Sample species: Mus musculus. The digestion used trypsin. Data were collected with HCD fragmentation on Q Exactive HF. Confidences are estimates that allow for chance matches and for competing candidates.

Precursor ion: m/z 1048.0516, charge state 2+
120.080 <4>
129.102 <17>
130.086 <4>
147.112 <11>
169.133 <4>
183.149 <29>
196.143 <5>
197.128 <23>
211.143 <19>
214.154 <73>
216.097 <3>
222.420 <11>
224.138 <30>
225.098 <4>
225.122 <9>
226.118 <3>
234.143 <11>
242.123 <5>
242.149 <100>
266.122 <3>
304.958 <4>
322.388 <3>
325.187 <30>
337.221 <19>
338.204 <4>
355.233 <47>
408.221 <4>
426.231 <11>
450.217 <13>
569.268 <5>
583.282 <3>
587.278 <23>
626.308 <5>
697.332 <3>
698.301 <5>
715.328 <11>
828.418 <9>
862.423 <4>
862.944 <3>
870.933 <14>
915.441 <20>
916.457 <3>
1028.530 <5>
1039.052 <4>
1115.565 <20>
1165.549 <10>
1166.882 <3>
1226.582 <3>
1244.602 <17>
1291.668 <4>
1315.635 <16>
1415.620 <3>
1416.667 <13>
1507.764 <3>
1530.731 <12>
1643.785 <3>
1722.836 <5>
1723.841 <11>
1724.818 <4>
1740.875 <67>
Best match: QLIPLNTAESLSLQHSESK 0.99
Modifications: none | Elemental formula: C90H151N25O32 | Precursor mass error: -3.4 ppm | Matched intensity: 86% | Bonds covered: 14 of 18 | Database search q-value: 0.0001 | Protein match: Bromodomain adjacent to zinc finger domain protein 1A (Baz1a, O88379) | Organism: Mus musculus | Neutral mass: 2094.089 Da
Explained peaks:
147.112  y1
234.143  y2
450.217  y4
587.278  y5
715.328  y6
828.418  y7
915.441  y8
1028.530  y9
1115.565  y10
1244.602  y11
1315.635  y12
1530.731  y14
1740.875  y16
870.933  y16++
242.149  b2
355.233  b3
129.102  y1-H2O
130.086  y1-NH3
569.268  y5-H2O
697.332  y6-H2O
698.301  y6-NH3
1226.582  y11-H2O
1722.836  y16-H2O
1723.841  y16-NH3
862.423  y16-NH3++
224.138  b2-H2O
225.122  b2-NH3
337.221  b3-H2O
338.204  b3-NH3
214.154  a2
1039.052  prec-H2O++
183.149  int. IP-CO
211.143  int. IP
216.097  int. NT
225.098  int. HS
266.122  int. QH
325.187  int. PLN
426.231  int. PLNT
626.308  int. PLNTAE